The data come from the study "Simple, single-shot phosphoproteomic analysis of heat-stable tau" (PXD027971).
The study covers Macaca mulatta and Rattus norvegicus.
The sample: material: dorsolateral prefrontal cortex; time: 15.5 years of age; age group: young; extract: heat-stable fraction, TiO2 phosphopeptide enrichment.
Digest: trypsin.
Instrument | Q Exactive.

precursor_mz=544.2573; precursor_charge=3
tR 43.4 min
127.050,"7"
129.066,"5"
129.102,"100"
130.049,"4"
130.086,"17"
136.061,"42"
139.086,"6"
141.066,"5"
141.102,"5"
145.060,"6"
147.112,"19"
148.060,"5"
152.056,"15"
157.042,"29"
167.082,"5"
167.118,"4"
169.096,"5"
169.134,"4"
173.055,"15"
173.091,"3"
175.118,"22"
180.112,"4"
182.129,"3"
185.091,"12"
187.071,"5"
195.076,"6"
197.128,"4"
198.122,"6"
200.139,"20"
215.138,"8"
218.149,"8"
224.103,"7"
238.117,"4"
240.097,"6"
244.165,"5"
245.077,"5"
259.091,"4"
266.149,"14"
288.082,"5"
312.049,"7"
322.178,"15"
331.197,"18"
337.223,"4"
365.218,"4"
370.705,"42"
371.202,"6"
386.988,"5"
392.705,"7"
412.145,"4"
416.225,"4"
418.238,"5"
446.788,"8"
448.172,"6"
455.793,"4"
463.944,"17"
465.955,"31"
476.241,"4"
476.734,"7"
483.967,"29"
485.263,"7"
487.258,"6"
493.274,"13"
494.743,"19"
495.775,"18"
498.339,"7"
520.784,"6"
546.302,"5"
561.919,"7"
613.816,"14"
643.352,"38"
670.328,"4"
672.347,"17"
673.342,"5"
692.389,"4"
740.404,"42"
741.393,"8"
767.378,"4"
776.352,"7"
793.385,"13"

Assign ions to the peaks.
y1 +R	175.12
y4 +TAA	418.24
y5 +Q	546.30
y6 +P	643.35
y6 2+	322.18
y7 +P	740.40
y7 2+	370.71
b2-H3PO4	169.10
b3-H3PO4	266.15
b4-H3PO4	365.22
b5-H3PO4	493.27
b8-H3PO4	793.39

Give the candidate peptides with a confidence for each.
{"VS[+79.9663]PVQDGQPPQTAAR": "near certain"}